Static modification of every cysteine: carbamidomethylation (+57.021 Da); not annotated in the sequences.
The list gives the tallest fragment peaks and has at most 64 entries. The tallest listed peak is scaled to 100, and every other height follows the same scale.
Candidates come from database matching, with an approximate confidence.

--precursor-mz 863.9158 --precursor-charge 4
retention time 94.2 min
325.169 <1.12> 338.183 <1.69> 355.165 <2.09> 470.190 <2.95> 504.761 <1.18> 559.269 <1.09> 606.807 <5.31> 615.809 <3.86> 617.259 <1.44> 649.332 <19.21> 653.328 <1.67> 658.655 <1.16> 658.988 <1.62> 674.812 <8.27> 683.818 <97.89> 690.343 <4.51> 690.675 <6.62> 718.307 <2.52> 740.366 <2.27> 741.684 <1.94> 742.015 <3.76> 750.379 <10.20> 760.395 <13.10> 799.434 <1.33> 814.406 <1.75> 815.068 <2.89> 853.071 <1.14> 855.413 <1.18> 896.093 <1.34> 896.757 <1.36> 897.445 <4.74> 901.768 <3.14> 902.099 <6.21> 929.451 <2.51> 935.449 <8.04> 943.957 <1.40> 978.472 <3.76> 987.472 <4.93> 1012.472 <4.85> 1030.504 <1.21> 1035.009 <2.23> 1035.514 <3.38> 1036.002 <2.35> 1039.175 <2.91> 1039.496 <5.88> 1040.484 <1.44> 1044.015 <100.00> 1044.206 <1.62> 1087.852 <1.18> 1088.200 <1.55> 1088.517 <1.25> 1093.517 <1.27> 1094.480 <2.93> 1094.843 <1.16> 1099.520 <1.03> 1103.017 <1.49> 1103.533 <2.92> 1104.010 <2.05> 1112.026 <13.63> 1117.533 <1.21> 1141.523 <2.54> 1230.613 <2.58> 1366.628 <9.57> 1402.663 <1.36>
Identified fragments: 325.169 (y5^2), 338.183 (y2), 355.165 (int. PQE), 470.190 (int. PQED), 559.269 (b10^2), 606.807 (b11-H2O^2), 615.809 (b11^2), 617.259 (int. PQEDF), 649.332 (y5), 658.655 (b18^3), 658.988 (b18^3 13C), 674.812 (y11-H2O^2), 683.818 (y11^2), 718.307 (int. PQEDFT), 740.366 (y12^2), 741.684 (y19^3), 742.015 (y19^3 13C), 750.379 (y6), 799.434 (b7), 814.406 (b22^3), 897.445 (y7), 901.768 (b24^3), 902.099 (b24^3 13C), 935.449 (b25^3), 943.957 (b17^2), 978.472 (b18-H2O^2), 987.472 (b18^2), 1012.472 (y8), 1030.504 (b9), 1035.009 (b19-H2O^2), 1035.514 (b19-NH3^2), 1039.175 (b28^3), 1044.015 (b19^2), 1093.517 (b29^3), 1099.520 (y29^3), 1103.017 (y19-H2O^2), 1112.026 (y19^2), 1117.533 (b10), 1141.523 (y9), 1230.613 (b11), 1366.628 (y11), 1402.663 (b25^2)
Proposed peptide: RVETALEACSLPSSRNDSIPQEDFTPDVYR
How sure: 0.99
Also possible: nothing close
PTMs: only the fixed ones; Formula: C146H230N42O53S; Theoretical neutral mass: 3451.6314 Da; Bond coverage: 15 of 29; Source protein: 1-phosphatidylinositol 4,5-bisphosphate phosphodiesterase beta-1 (Plcb1, Q9Z1B3); Residues: 184-213; Protein's organism: Mus musculus; Observed mass: 3451.634 Da

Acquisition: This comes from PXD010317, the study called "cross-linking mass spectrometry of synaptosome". Derived from Mus musculus. Cross-linking mass spectrometry with the MS-cleavable cross-linker DSSO was used to map protein-protein interactions and complex architecture in synaptosome and microsome fractions from mouse hippocampus and cerebellum. Each preparation was fractionated by strong cation exchange and the later, higher-charged fractions were analysed by LC-MS. Sample conditions: run type: fraction series; strain: C57BL/6; material: cerebellum; extract: synaptosome fraction; treatment: DSSO cross-linking; fraction: SCX fraction 17. Digestion enzyme: trypsin. Fragmentation by CID; spectra measured on LTQ Orbitrap Elite.